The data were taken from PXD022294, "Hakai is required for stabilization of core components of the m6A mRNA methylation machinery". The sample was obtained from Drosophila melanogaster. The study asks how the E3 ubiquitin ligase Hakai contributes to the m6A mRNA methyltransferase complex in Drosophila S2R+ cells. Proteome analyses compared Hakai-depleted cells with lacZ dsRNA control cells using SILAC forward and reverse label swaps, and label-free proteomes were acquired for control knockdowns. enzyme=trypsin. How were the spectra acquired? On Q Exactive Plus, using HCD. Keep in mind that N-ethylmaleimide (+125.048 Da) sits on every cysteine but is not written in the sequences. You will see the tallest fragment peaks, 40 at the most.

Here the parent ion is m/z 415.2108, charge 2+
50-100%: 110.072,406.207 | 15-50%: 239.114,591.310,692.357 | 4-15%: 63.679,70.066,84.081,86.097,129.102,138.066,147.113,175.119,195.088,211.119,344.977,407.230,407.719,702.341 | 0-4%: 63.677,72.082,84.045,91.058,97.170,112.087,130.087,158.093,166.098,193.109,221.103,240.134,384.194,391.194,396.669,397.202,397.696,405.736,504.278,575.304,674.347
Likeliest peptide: HTSISER
Estimated confidence: 99%
PTMs: none | Precursor mass error: -2.3 ppm | Backbone bonds with an ion: 5 of 6 | Protein match: Dynamin associated protein 160, isoform D (Dap160, M9ND00) | Protein positions: 167-173 | Observed mass: 828.407 Da
Marked peaks:
  84.045 immonium E-H2O
  86.097 immonium L/I
  110.072 immonium H
  112.087 immonium R-NH3
  158.093 y1-NH3
  175.119 y1
  211.119 a2
  221.103 b2-H2O
  239.114 b2
  391.194 y3
  406.207 precursor-H2O^2
  504.278 y4
  591.310 y5
  674.347 y6-H2O
  692.357 y6